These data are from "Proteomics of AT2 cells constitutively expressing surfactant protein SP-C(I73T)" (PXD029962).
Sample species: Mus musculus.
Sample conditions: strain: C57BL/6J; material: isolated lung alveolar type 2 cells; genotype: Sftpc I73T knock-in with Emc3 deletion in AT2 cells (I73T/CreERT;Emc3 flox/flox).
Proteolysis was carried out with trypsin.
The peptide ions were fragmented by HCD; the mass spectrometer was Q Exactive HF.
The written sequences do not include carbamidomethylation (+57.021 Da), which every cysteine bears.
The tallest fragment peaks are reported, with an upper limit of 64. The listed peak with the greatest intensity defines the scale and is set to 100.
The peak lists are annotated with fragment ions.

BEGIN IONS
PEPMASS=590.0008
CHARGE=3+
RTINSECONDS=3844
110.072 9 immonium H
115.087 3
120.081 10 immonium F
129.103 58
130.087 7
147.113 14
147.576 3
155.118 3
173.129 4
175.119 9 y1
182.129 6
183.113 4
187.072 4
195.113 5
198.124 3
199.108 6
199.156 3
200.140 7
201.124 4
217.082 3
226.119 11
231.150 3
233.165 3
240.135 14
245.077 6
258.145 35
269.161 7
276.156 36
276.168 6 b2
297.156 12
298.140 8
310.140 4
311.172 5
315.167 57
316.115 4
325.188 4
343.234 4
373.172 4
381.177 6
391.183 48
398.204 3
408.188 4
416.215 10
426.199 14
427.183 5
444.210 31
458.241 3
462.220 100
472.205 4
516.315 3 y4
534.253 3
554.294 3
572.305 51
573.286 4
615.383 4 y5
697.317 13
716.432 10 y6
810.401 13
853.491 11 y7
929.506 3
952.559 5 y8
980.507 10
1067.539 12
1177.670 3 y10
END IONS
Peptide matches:
1. KFLSDPQVHTVLVER, probability 0.90
Molecular formula: C80H130N22O23
Calculated mass: 1766.9679 Da
Cleavages seen: 8 of 14
Neutral mass: 1766.981 Da
Residues whose order the peaks leave open: K1-F2, L3-D5, P6-Q7, L12-E14